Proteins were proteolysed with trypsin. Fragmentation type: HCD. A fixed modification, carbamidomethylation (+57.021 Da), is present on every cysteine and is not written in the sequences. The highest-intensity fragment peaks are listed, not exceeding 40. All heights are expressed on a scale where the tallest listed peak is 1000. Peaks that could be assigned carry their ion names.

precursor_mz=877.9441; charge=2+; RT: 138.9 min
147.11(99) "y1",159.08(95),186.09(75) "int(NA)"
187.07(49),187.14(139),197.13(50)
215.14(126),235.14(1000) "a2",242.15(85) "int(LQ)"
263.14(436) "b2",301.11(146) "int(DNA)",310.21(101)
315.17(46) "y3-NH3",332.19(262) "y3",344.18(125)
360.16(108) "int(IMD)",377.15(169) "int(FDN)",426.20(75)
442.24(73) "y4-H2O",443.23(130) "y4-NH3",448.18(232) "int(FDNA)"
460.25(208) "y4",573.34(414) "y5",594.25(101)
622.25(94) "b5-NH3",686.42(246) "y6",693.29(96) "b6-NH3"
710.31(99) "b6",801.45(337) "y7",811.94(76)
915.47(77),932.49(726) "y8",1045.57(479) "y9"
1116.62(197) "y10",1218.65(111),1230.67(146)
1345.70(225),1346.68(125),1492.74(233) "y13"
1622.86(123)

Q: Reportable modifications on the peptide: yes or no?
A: None to report.

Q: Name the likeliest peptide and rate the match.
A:
1. YVFDNAIMDILQNAK	99%

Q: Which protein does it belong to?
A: UTP--glucose-1-phosphate uridylyltransferase (B9G79_00795, A0A1Z3N402, Bdellovibrio bacteriovorus), residues 210 to 224.